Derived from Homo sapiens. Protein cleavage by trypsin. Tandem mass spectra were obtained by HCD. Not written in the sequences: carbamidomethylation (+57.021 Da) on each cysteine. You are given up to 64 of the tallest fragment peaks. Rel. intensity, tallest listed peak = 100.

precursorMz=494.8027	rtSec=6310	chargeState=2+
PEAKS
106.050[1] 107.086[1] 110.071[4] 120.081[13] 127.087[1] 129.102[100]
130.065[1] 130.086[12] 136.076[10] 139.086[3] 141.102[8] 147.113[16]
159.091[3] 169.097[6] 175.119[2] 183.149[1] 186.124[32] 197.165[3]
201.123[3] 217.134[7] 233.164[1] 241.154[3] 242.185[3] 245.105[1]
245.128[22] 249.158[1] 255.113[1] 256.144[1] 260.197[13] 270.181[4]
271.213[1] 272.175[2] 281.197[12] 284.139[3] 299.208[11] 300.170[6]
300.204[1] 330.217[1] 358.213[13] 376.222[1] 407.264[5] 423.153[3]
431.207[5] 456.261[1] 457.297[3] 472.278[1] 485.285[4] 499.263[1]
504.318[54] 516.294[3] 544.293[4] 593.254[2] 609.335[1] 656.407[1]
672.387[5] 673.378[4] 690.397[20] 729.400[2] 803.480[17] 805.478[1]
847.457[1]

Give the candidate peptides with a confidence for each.
GKLWPFIK
Est. probability: 0.99
Other contenders: none

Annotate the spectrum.
y1-H2O at 129.10; y4 at 504.32; b2 at 186.12; internal PF at 245.13; y5 at 690.40; y6 at 803.48; y1 at 147.11; y2 at 260.20; internal PFI at 358.21; imm(F) at 120.08; b3-H2O at 281.20; y1-NH3 at 130.09; b3 at 299.21; internal PF-CO at 217.13; internal LW at 300.17; b2-NH3 at 169.10; internal WPF at 431.21; y3 at 407.26; internal LWPF at 544.29; b4 at 485.29; imm(W) at 159.09; internal WP at 284.14; y2-H2O at 242.19; internal LW-CO at 272.18; a3 at 271.21; internal WP-CO at 256.14